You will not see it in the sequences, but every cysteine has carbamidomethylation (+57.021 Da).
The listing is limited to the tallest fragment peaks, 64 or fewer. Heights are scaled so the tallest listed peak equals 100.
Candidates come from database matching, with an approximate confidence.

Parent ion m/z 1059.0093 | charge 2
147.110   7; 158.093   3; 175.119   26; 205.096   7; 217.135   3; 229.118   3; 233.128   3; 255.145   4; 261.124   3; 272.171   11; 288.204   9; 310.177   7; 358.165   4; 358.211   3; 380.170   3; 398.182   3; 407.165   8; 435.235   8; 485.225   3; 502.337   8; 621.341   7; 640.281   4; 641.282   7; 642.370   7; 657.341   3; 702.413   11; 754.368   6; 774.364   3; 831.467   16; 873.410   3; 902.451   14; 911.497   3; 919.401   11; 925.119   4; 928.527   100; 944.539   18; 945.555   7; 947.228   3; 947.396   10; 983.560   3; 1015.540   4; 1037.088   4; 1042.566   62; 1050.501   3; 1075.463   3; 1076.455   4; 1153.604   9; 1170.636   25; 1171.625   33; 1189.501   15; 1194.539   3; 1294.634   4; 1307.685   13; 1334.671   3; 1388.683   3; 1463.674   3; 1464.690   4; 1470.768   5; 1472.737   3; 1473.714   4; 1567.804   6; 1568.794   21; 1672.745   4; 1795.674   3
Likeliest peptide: FGEESPYHQNPPLSVYPR
Confidence: 0.99
Modified residues: none
Molecular formula: C97H137N25O29
Bond coverage: 12 of 17
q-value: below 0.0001
Organism: Schistosoma mansoni
Stretches of unproven order: F1-G2, E3-S5, P12-L13, S14-V15
Matched peaks: 158.093 -> y1-NH3+; 175.119 -> y1+; 205.096 -> b2+; 233.128 -> int. PY-CO; 255.145 -> y2-NH3+; 261.124 -> int. PY; 272.171 -> y2+; 380.170 -> int. HQN; 398.182 -> int. PYH; 435.235 -> y3+; 621.341 -> y5+; 640.281 -> int. PYHQN; 831.467 -> y7+; 911.497 -> y8-NH3+; 919.401 -> a8+; 928.527 -> y8+; 947.396 -> b8+; 1042.566 -> y9+; 1050.501 -> precursor-NH3++; 1075.463 -> b9+; 1153.604 -> y10-NH3+; 1170.636 -> y10+; 1189.501 -> b10+; 1307.685 -> y11+; 1470.768 -> y12+; 1567.804 -> y13+

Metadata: Derived from Schistosoma mansoni. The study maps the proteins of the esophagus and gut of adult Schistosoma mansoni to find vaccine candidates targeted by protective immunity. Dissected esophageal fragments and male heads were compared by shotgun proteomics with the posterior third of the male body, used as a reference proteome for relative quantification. Sample conditions: material: male head; time: adult, 45 days after mouse infection; sex: male. enzyme=trypsin.